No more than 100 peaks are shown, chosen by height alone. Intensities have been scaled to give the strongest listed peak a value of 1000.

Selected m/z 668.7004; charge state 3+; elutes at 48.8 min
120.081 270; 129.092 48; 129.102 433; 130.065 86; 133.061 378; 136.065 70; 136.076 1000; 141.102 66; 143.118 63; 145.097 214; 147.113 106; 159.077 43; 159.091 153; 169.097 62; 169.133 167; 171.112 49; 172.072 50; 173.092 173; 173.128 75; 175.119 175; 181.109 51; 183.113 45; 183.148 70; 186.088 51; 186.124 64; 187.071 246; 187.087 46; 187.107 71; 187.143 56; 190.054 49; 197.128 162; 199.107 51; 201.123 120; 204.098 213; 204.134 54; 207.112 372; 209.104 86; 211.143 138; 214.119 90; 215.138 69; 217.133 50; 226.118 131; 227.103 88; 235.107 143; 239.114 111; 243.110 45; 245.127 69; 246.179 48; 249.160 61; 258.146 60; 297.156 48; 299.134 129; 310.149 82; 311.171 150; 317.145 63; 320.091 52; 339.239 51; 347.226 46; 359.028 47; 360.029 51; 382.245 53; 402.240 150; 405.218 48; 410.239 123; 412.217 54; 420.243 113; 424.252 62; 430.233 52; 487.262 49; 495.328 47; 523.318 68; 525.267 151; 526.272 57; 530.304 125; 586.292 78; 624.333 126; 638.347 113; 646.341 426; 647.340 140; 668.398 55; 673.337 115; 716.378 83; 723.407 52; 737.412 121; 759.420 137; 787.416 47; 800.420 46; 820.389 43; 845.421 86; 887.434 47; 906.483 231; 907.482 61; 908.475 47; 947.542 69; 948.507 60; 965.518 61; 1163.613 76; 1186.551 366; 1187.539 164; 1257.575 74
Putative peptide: IPVNVDVPIKGNNVANGVAN (confidence 90%)
Modified residues: none
Molecular formula: C87H146N26O28
Precursor mass error: -0.3 ppm
Explained intensity: 14%
Bonds covered: 8 of 19
Observed mass: 2003.079 Da
Cleavage: one end was not made by the enzyme
Fragment annotation: 133.06 -> y1, 187.07 -> y2-NH3, 204.10 -> y2, 211.14 -> b2, 737.41 -> b7, 638.35 -> b6, 183.15 -> a2, 947.54 -> b9, 523.32 -> b5, 424.25 -> b4, 186.09 -> y2-H2O, 495.33 -> a5

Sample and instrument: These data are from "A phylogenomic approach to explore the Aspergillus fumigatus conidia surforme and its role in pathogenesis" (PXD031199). Sample details: material: conidial surface peptides (trypsin shaving); medium: potato dextrose agar. enzyme=trypsin. Data were collected on Q Exactive HF.